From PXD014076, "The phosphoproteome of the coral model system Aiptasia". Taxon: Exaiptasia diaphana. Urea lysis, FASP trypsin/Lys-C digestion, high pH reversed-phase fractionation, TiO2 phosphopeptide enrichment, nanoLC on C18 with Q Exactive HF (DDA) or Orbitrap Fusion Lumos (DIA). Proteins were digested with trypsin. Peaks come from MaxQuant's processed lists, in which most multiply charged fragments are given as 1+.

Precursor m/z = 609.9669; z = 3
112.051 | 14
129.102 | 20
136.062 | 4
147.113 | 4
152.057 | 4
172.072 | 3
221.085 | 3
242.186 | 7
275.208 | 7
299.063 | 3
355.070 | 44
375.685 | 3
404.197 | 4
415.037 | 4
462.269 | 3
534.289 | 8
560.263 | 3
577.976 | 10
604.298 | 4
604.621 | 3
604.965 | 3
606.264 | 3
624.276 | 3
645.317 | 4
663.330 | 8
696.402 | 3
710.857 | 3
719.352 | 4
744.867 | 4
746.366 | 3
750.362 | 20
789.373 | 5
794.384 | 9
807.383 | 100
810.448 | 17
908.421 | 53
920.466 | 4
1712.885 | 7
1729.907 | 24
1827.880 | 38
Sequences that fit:
#1 KLS(+79.97)AGSIGNIGSEGSDKK 0.80
#2 KLSAGS(+79.97)IGNIGSEGSDKK 0.20
Explained peaks (best match):
112.051 | 14 n/a
129.102 | 20 y1-H2O
136.062 | 4 n/a
147.113 | 4 y1
152.057 | 4 n/a
172.072 | 3 internal GN
221.085 | 3 n/a
242.186 | 7 b2
275.208 | 7 y2
299.063 | 3 n/a
355.070 | 44 n/a
375.685 | 3 y7++
404.197 | 4 y8++
415.037 | 4 n/a
462.269 | 3 b10-H3PO4++
534.289 | 8 y5
560.263 | 3 n/a
577.976 | 10 n/a
604.298 | 4 n/a
604.621 | 3 n/a
604.965 | 3 n/a
606.264 | 3 b6-H2O
624.276 | 3 b6
645.317 | 4 y6-H2O
663.330 | 8 y6
696.402 | 3 b8-H3PO4
710.857 | 3 n/a
719.352 | 4 b7-H2O
744.867 | 4 y16-H3PO4++
746.366 | 3 n/a
750.362 | 20 y7
789.373 | 5 y8-H2O
794.384 | 9 b8
807.383 | 100 y8
810.448 | 17 b9-H3PO4
908.421 | 53 b9
920.466 | 4 y9
1712.885 | 7 n/a
1729.907 | 24 n/a
1827.880 | 38 parent